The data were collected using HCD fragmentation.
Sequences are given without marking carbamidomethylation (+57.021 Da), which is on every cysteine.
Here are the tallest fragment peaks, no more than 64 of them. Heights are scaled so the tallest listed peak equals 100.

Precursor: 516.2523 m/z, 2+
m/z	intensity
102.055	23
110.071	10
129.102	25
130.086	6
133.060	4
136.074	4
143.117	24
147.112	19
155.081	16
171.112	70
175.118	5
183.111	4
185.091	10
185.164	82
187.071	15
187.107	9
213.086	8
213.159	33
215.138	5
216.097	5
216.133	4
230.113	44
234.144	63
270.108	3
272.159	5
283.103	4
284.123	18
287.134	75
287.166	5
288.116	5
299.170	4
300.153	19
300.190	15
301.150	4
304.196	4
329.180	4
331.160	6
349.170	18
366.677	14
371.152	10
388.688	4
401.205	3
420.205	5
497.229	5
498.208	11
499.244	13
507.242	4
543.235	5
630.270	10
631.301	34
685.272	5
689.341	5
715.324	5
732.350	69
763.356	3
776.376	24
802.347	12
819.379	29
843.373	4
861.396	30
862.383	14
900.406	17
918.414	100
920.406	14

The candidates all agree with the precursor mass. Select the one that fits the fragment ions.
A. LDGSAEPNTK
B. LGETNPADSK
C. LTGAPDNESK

B - LGETNPADSK. b and y ions with a match: 2 for A, 12 for B and 5 for C.

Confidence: 99%
Peak annotations: [(102.055, "immonium E"), (129.102, "y1-H2O"), (130.086, "y1-NH3"), (143.117, "a2"), (147.112, "y1"), (171.112, "b2"), (187.071, "internal-GE"), (216.097, "internal-TN"), (216.133, "y2-H2O"), (234.144, "y2"), (270.108, "internal-GET-H2O"), (272.159, "a3"), (284.123, "internal-PAD"), (288.116, "internal-GET"), (300.153, "b3"), (331.160, "y3-H2O"), (349.170, "y3"), (366.677, "y7²⁺"), (371.152, "internal-PADS"), (401.205, "b4"), (420.205, "y4"), (497.229, "b5-H2O"), (499.244, "y5-H2O"), (507.242, "prec-H2O²⁺"), (631.301, "y6"), (715.324, "y7-NH3"), (732.350, "y7"), (843.373, "y8-H2O"), (861.396, "y8"), (900.406, "y9-H2O"), (918.414, "y9")]